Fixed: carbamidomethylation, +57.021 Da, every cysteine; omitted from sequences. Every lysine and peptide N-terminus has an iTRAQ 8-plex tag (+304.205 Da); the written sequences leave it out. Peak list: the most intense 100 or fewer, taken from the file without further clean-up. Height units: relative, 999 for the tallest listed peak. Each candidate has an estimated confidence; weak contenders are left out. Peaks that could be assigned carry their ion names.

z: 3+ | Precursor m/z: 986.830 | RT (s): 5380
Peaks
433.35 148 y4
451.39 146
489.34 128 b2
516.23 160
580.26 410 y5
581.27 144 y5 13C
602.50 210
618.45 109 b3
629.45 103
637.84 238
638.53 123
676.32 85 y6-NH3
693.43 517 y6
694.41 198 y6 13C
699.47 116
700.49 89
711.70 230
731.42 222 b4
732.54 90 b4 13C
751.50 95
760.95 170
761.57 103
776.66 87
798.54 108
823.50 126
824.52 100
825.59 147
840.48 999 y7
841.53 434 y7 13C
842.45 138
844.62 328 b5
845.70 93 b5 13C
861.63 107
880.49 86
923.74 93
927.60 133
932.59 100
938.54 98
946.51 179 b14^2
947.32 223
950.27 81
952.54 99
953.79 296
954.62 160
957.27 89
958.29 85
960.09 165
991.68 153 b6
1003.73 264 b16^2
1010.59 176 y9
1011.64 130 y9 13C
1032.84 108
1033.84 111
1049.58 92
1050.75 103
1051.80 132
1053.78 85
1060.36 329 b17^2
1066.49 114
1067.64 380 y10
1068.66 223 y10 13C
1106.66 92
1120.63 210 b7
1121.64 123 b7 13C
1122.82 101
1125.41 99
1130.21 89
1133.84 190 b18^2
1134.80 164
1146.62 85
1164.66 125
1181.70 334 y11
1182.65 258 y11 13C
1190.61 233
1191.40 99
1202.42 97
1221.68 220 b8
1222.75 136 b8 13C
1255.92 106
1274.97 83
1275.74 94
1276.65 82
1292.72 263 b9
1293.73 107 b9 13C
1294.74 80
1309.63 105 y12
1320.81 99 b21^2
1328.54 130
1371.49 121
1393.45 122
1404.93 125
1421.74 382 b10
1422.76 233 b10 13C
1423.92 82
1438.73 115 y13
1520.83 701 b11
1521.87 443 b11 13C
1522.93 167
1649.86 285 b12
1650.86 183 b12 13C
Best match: AIELLM[Oxidation]ETAEVEQNGGLFIM[Oxidation]NGSR
Confidence in the match: firm
Not ruled out: n/a
Molecular formula: C119[13C]7H208N33[15N]O43S2
Share of listed intensity explained: 58%
Bond coverage: 20 of 23
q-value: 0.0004

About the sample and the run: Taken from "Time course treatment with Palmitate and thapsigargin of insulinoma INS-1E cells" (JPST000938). The sample was taken from Rattus rattus. Experimental condition: material: INS-1E insulinoma cells; strain: INS-1E. Cleaved with trypsin. Measured on LTQ Orbitrap Velos (CID). Expect fragment mass errors of up to 0.5 m/z.